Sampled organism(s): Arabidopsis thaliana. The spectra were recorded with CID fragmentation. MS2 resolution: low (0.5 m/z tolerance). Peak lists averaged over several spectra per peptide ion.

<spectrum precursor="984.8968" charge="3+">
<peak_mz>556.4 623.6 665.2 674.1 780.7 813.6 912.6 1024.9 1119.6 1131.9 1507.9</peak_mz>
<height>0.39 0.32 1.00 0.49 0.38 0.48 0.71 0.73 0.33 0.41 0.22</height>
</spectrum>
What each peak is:
556.4 → y4+
1024.9 → y8+
1507.9 → y12+
1131.9 → b7+
623.6 → b8++
674.1 → b9++
1119.6 → y9-H2O+
Possible identities:
* [iTRAQ8plex]-RPIPSIYNTVLQELIVQQHLMR: 0.90
PTMs: an iTRAQ 8-plex tag on the N-terminus | Monoisotopic mass: 2951.6686 Da | Explained intensity: 53% | Protein's organism: Arabidopsis thaliana | Order not fixed by the main ion series: R1-Y7, L11-L14, I15-Q18, H19-R22